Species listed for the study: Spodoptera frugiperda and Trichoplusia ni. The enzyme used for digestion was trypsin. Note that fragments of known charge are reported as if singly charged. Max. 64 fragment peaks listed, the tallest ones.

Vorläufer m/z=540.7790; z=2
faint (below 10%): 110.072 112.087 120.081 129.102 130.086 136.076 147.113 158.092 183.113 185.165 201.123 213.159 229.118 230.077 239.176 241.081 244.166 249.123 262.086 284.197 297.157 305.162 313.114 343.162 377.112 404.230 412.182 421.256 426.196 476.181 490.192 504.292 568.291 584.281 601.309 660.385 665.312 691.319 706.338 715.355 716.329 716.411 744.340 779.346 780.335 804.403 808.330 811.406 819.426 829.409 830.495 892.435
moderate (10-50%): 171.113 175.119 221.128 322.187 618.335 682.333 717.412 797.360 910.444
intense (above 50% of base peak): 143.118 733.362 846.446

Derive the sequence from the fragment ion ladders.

At charge 2+, a precursor m/z of 540.7790 gives a neutral mass of 1079.543 Da.

We read the y series from the C-terminus, starting from water plus a proton (19.018):
y1 175.119: +156.101 = R
y2 322.187: +147.068 = F
y3 421.256: +99.069 = V
y4 568.291: +147.035 = M(+15.99)
y5 682.333: +114.042 = N
y6 797.360: +115.027 = D
y7 910.444: +113.084 = L/I
Intact peptide (MH+) less the final y ion: 170.11 = a gap that fits A + V, or G + L/I (order open)

b series, read from the N-terminus, starting from a proton (1.007):
b2 171.113: +170.106 = a gap that fits A + V, or G + L/I (order open)
b3 284.197: +113.084 = L/I

What the steps support is <170.106>LDNM(ox)VFR; they leave the rest open. L = Leu or Ile.

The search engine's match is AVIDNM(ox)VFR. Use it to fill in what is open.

170.106 = AV (calculated 170.106)
Total: 1079.543 Da calculated, 1079.543 Da from the precursor.

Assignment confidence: 0.99
Peak annotations:
175.119: y(1)
322.187: y(2)
421.256: y(3)
568.291: y(4)
682.333: y(5)
797.360: y(6)
910.444: y(7)
171.113: b(2)
284.197: b(3)
158.092: y(1)-NH3
305.162: y(2)-NH3
404.230: y(3)-NH3
504.292: y(4)-CH4SO
618.335: y(5)-CH4SO
665.312: y(5)-NH3
733.362: y(6)-CH4SO
779.346: y(6)-H2O
780.335: y(6)-NH3
846.446: y(7)-CH4SO
892.435: y(7)-H2O
143.118: a(2)
185.165: VI-CO internal
201.123: ID-CO internal
213.159: VI internal
229.118: ID internal
230.077: DN internal
262.086: NM(ox) internal
343.162: IDN internal
377.112: DNM(ox) internal
476.181: DNM(ox)V internal
112.087: immonium R-NH3
120.081: immonium F